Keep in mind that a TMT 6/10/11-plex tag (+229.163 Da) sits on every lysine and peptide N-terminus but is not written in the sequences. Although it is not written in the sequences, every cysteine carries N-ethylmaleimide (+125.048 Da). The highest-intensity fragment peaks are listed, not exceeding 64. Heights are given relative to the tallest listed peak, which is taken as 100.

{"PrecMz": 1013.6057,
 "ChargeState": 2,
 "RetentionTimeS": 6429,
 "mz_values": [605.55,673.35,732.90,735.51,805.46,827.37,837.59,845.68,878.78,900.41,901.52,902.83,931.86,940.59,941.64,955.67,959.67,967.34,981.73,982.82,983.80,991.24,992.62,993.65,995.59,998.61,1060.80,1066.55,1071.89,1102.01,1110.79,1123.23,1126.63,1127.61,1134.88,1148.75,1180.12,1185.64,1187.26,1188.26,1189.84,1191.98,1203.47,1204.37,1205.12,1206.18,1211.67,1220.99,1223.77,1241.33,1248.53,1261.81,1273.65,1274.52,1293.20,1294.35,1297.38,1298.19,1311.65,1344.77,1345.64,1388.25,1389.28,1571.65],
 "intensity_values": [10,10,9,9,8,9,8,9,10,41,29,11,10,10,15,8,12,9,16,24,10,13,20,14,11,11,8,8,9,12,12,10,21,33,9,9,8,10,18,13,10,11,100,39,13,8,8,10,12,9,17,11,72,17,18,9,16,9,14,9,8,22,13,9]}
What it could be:
1. LLSAVNLADPAGLADK, fairly high
Mass error: +4.6 ppm
Matched intensity: 12%
Cleavages seen: 4 of 15
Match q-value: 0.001
Protein: Autophagy-related protein 2 homolog A (Atg2a, Q6P4T0)
Protein positions: 300-315
Measured neutral mass: 2025.197 Da
Peak identities:
- b6, 827.37
- y7, 900.41
- y7 isotope, 901.52
- b7, 940.59
- b9, 1126.63
- b10, 1223.77

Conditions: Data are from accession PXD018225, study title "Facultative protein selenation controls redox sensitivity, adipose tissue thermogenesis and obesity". The sample originates from Mus musculus. Digestion of the proteins employed trypsin. Spectra were acquired by CID fragmentation; the instrument was LTQ Orbitrap Velos. Fragment masses are of low resolution, good to about 0.5 m/z.